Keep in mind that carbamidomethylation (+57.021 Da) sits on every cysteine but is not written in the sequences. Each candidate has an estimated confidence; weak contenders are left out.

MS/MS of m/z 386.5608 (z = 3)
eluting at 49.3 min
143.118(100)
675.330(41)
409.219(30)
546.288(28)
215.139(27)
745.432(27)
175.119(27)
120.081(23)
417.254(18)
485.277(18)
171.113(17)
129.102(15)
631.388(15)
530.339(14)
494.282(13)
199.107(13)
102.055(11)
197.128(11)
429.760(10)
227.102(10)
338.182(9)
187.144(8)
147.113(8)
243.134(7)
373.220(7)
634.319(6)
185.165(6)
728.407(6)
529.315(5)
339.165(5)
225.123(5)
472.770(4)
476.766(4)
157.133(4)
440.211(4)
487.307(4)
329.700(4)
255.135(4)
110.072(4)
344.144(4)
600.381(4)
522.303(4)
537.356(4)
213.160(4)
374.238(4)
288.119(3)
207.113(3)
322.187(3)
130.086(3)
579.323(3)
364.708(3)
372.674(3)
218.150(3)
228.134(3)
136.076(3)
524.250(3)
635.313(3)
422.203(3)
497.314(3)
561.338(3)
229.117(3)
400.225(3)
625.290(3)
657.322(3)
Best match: GLELNTINKR
Match confidence: 0.50
Close rivals: GLELNTLNKR, 0.50
I/L variants: identical fragment masses.
Observed mass: 1156.661 Da
Fragment matches, taking the likeliest candidate:
  102.06 imm E
  143.12 a2
  171.11 b2
  175.12 y1
  187.14 internal TI-CO
  197.13 internal TI-H2O
  215.14 internal TI
  225.12 internal LE-H2O
  228.13 internal LN
  243.13 internal LE
  364.71 y6-NH3++
  373.22 y6++
  400.23 y3-NH3
  417.25 y3
  429.76 y7++
  485.28 y8-H2O++
  494.28 y8++
  530.34 y4
  631.39 y5
  728.41 y6-NH3
  745.43 y6
Apparently also in the isolation window: FKAETGIAYR [z=3] - y2 338.18, y3 409.22, y4 522.30, y5 579.32, b6 634.32

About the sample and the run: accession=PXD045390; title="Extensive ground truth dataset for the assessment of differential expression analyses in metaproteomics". The protein sample was treated with trypsin for digestion. Precursors were fragmented using HCD; instrument: Orbitrap Exploris 480.